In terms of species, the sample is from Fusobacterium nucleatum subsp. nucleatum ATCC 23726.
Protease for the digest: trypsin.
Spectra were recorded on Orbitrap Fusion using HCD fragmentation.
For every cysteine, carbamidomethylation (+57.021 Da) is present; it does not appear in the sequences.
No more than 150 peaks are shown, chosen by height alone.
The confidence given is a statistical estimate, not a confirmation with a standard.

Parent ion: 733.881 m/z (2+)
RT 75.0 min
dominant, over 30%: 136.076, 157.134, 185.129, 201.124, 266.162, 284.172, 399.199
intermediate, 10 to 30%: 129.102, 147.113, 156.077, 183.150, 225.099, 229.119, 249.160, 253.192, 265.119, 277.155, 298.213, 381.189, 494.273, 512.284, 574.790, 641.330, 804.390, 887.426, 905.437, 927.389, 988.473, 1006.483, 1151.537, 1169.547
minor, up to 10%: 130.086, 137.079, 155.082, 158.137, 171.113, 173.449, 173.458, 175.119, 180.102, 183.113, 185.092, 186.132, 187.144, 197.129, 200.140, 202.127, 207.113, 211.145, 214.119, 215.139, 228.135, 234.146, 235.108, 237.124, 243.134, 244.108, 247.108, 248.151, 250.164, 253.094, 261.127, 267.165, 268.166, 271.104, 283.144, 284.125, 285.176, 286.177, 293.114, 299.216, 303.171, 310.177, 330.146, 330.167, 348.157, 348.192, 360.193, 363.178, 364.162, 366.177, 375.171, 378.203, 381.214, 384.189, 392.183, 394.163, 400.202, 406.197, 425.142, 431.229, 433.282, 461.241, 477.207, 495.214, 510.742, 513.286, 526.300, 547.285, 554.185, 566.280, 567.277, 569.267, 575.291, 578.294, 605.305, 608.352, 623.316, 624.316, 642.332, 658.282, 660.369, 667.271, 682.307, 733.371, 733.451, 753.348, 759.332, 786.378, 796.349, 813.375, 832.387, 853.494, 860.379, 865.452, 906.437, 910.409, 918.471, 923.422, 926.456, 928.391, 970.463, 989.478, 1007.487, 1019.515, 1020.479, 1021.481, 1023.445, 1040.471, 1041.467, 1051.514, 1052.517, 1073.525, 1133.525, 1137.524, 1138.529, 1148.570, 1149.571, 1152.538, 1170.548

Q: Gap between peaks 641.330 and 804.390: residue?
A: The residue matching the gap of 163.060 is tyrosine (Y), residue mass 163.063.

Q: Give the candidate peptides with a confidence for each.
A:
#1 LALYTTYEIN[Deamidated]HK (99%)

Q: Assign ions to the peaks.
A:
- y(1)-H2O, 129.10
- y(1)-NH3, 130.09
- immonium Y, 136.08
- immonium Y iso1, 137.08
- y(1), 147.11
- a(2), 157.13
- a(2) iso1, 158.14
- b(2), 185.13
- b(2) iso1, 186.13
- int IN[Deamidated]-CO, 201.12
- int IN[Deamidated]-CO iso1, 202.13
- int EI-CO, 215.14
- int N[Deamidated]H-CO, 225.10
- int IN[Deamidated], 229.12
- int YT-CO, 237.12
- int EI, 243.13
- int YT-H2O, 247.11
- int LY-CO, 249.16
- int LY-CO iso1, 250.16
- int N[Deamidated]H, 253.09
- int YT, 265.12
- y(2)-H2O, 266.16
- y(2)-H2O iso1, 267.17
- int LY, 277.16
- y(2), 284.17
- y(2) iso1, 285.18
- int YE, 293.11
- b(3), 298.21
- b(3) iso1, 299.22
- int ALY, 348.19
- int LYT-H2O, 360.19
- int IN[Deamidated]H, 366.18
- int LYT, 378.20
- y(3)-H2O, 381.19
- int TYE, 394.16
- y(3), 399.20
- y(3) iso1, 400.20
- int YEI, 406.20
- y(4)-H2O, 494.27
- y(4), 512.28
- y(4) iso1, 513.29
- y(5)-H2O, 623.32
- y(5)-H2O iso1, 624.32
- y(5), 641.33
- y(5) iso1, 642.33
- y(6)-H2O, 786.38
- y(6), 804.39
- y(7)-H2O, 887.43
- y(7), 905.44
- y(7) iso1, 906.44
- y(8)-H2O, 988.47
- y(8)-H2O iso1, 989.48
- y(8), 1006.48
- y(8) iso1, 1007.49
- y(9)-H2O, 1151.54
- y(9)-H2O iso1, 1152.54
- y(9), 1169.55
- y(9) iso1, 1170.55

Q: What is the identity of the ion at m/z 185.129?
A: The signal at m/z 185.129 corresponds to b(2), namely the first 2 residues (LA), charge 1+.